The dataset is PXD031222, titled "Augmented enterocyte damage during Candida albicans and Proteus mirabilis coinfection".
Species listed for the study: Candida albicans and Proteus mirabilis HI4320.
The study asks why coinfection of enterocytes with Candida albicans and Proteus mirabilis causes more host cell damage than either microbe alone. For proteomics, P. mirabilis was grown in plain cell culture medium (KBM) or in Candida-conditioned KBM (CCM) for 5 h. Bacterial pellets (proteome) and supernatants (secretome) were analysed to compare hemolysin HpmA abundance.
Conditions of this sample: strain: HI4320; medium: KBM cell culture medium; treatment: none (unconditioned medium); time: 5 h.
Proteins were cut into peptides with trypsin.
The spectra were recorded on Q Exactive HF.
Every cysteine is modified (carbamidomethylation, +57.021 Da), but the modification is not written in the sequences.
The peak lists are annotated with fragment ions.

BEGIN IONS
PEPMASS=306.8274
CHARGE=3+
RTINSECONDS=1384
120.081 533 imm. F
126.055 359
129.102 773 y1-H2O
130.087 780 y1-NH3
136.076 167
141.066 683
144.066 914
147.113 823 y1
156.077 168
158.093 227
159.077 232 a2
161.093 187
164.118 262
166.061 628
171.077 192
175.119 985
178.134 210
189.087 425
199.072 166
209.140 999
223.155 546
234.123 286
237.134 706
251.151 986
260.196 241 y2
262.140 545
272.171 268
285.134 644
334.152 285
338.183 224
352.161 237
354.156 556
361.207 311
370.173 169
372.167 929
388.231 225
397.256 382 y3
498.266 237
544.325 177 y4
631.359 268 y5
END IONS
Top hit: ADTSFHLK
Conf.: 99%
Competing matches: none
Mods: none
Bond coverage: 5 of 7
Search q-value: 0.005
Taxon: Proteus mirabilis
Stretches of unproven order: A1-T3